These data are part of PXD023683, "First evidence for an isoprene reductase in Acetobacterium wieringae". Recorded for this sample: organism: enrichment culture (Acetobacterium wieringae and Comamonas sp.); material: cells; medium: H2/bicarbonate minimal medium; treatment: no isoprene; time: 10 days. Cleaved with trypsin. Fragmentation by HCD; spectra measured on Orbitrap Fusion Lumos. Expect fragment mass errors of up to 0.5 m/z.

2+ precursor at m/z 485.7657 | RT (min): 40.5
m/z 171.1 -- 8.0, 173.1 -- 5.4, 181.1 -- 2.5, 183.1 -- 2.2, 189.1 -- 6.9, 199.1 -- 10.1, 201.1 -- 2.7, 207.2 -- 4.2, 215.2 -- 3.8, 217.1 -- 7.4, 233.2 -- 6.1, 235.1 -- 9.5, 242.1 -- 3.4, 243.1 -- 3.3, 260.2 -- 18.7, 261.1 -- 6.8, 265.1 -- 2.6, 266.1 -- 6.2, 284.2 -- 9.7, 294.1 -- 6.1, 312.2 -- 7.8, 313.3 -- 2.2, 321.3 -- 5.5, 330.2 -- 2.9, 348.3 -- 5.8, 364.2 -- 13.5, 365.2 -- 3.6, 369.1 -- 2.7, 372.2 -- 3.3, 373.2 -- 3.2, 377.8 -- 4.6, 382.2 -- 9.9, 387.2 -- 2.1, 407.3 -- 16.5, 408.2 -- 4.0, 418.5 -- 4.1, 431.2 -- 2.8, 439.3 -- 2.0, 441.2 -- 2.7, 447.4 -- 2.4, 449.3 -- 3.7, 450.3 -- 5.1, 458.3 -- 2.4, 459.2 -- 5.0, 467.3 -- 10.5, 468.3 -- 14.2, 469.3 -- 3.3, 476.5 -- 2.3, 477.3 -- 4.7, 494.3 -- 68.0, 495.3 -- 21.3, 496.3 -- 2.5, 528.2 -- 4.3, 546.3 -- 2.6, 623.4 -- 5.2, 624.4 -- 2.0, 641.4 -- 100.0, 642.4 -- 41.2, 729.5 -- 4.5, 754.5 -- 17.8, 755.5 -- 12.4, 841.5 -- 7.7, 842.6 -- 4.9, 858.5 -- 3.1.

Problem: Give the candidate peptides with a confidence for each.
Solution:
- ESIFSFLK	0.99

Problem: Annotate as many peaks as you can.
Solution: y2 260.2; y3 407.3; y4 494.3; y5 641.4; y6 754.5; y7 841.5; b2 217.1; b3 330.2; y5-18 623.4; b2-18 199.1; b3-18 312.2; b4-18 459.2; b5-18 546.3; a2 189.1; a4 449.3; y3 iso1 408.2; y4 iso1 495.3; y5 iso1 642.4; y7 iso1 842.6

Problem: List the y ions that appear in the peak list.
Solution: y2, y3, y4, y5, y6 and y7.

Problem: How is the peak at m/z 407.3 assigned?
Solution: m/z 407.3 = y3; the last 3 residues (FLK), charge 1+.

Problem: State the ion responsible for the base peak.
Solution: m/z 641.4 is assigned as y5, that is, the last 5 residues (FSFLK), charge 1+.